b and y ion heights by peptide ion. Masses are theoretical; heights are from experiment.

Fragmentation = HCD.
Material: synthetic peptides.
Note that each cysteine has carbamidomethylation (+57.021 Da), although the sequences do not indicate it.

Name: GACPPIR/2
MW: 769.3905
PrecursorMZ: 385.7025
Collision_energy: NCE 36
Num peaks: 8
129.066 18 b2
175.119 46 y1
241.658 13 y4^2
288.203 5 y2
289.096 5 b3
385.256 63 y3
482.309 100 y4
642.339 12 y5

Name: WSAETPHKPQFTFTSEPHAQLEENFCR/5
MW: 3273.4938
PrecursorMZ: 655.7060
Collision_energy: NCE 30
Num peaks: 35
175.119 10 y1
241.613 4 y3^2
274.119 10 b2
335.150 21 y2
482.218 28 y3
596.261 39 y4
622.281 1 y15^3
652.296 16 y10^2
655.320 15 b11^2
700.822 100 y11^2
705.844 2 b12^2
725.304 34 y5
727.345 7 b19^3
765.344 8 y12^2
770.031 7 b20^3
808.860 25 y13^2
809.358 19 b7
822.722 5 y20^3
854.346 22 y6
859.384 43 y14^2
868.408 4 y21^3
900.759 14 y22^3
932.918 37 y15^2
934.442 5 y23^3
937.453 4 b8
967.430 18 y7
977.456 2 y24^3
983.442 13 y16^2
986.465 2 b17^2
1056.976 5 y17^2
1095.489 17 y8
1166.526 22 y9
1169.531 13 y19^2
1303.585 2 y10
1400.638 9 y11

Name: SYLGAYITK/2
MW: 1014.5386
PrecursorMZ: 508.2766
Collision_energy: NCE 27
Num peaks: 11
147.113 2 y1
248.160 8 y2
251.103 53 b2
361.245 4 y3
364.187 5 b3
383.229 9 y7^2
524.308 4 y4
595.345 6 y5
652.366 75 y6
765.451 100 y7
928.514 2 y8

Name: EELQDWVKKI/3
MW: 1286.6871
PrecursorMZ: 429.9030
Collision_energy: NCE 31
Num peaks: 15
132.102 33 y1
244.184 2 y4^2
259.092 16 b2
260.197 100 y2
337.223 31 y5^2
388.292 82 y3
394.737 49 y6^2
458.766 49 y7^2
487.360 47 y4
515.308 33 y8^2
578.803 4 b9^2
579.830 4 y9^2
673.440 29 y5
788.466 45 y6
916.525 20 y7

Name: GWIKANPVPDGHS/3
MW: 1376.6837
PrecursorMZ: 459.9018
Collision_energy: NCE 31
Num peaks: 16
106.050 3 y1
243.109 8 y2
244.108 21 b2
256.609 5 y5^2
300.130 16 y3
335.687 4 b6^2
357.192 3 b3
384.214 4 b7^2
415.157 8 y4
485.287 1 b4
511.257 1 y10^2
512.210 85 y5
556.324 4 b5
567.799 1 y11^2
670.367 100 b6
767.420 1 b7

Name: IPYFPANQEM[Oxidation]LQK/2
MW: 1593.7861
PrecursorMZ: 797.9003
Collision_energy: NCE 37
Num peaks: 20
147.113 16 y1
211.144 100 b2
275.171 13 y2
374.207 44 b3
388.255 13 y3
521.276 24 b4
535.291 20 y4
537.766 20 y9^2
611.300 9 y10^2
664.333 11 y5
689.366 4 b6
792.392 7 y6
803.409 4 b7
906.435 16 y7
931.467 2 b8
977.472 13 y8
1060.510 4 b9
1074.525 56 y9
1221.593 9 y10
1384.657 2 y11

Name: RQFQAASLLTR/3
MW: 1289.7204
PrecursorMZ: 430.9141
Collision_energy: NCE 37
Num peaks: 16
175.119 57 y1
216.621 1 b3^2
276.167 32 y2
280.651 15 b4^2
285.167 55 b2
316.169 4 b5^2
389.251 86 y3
432.235 57 b3
502.335 40 y4
560.294 74 b4
589.367 100 y5
631.331 54 b5
660.404 36 y6
702.368 9 b6
731.441 21 y7
789.400 7 b7

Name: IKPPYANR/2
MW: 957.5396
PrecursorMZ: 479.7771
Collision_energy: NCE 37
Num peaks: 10
175.119 32 y1
242.186 3 b2
289.162 2 y2
310.661 46 y5^2
359.188 58 y6^2
360.199 10 y3
423.235 1 y7^2
523.262 24 y4
620.315 100 y5
717.368 91 y6

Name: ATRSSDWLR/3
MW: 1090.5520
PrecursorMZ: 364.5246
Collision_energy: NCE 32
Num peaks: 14
165.100 2 b3^2
173.092 6 b2
175.119 100 y1
288.203 89 y2
329.193 13 b3
416.225 5 b4
460.241 21 y7^2
474.282 80 y3
503.257 11 b5
510.765 66 y8^2
589.309 12 y4
618.284 48 b6
676.341 7 y5
763.373 15 y6

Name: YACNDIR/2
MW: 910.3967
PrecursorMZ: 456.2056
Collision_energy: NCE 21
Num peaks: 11
175.119 6 y1
235.108 47 b2
288.203 36 y2
339.155 25 y5^2
374.674 8 y6^2
395.138 10 b3
403.230 5 y3
517.273 19 y4
624.208 15 b5
677.304 100 y5
748.341 37 y6

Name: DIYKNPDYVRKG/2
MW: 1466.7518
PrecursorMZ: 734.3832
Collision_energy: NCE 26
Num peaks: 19
204.134 3 y2
229.118 19 b2
360.235 6 y3
392.182 15 b3
459.304 4 y4
520.277 9 b4
538.796 31 y9^2
620.328 53 y10^2
622.367 24 y5
632.820 6 b10^2
634.320 34 b5
676.870 16 y11^2
696.867 15 b11^2
737.394 4 y6
834.447 100 y7
846.399 9 b7
948.490 77 y8
1076.585 17 y9
1239.648 6 y10

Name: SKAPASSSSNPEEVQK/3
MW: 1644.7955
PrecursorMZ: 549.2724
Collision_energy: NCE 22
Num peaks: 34
147.113 7 y1
216.134 11 b2
275.171 4 y2
287.171 5 b3
315.166 2 b7^2
358.682 3 b8^2
365.193 72 y6^2
374.240 3 y3
402.198 4 b9^2
422.214 14 y7^2
455.261 4 b5
459.220 34 b10^2
465.730 6 y8^2
503.282 5 y4
507.746 1 b11^2
509.246 3 y9^2
542.293 7 b6
552.762 3 y10^2
572.267 2 b12^2
596.278 2 y11^2
629.325 7 b7
632.325 6 y5
636.789 3 b13^2
680.323 8 y13^2
686.323 4 b14^2
715.842 10 y14^2
716.357 15 b8
729.378 100 y6
750.352 4 b15^2
803.389 10 b9
843.421 14 y7
917.432 18 b10
930.453 6 y8
1017.485 2 y9

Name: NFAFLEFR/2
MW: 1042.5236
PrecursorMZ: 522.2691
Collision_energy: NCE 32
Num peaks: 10
175.119 6 y1
262.119 33 b2
322.187 23 y2
333.156 23 b3
356.195 2 y5^2
451.230 13 y3
564.314 27 y4
711.382 62 y5
782.420 100 y6
929.488 3 y7

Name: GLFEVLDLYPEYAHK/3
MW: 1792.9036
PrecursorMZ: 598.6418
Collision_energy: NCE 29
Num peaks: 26
147.113 3 y1
171.113 15 b2
284.172 6 y2
318.181 8 b3
355.209 4 y3
372.687 31 y6^2
447.224 4 b4
454.219 6 y7^2
510.761 3 y8^2
518.272 7 y4
546.292 3 b5
568.275 5 y9^2
624.817 12 y10^2
647.315 5 y5
659.376 2 b6
674.351 17 y11^2
738.872 9 y12^2
744.367 100 y6
774.403 5 b7
812.406 13 y13^2
887.487 4 b8
907.431 33 y7
1020.515 10 y8
1135.542 19 y9
1248.626 10 y10
1347.694 2 y11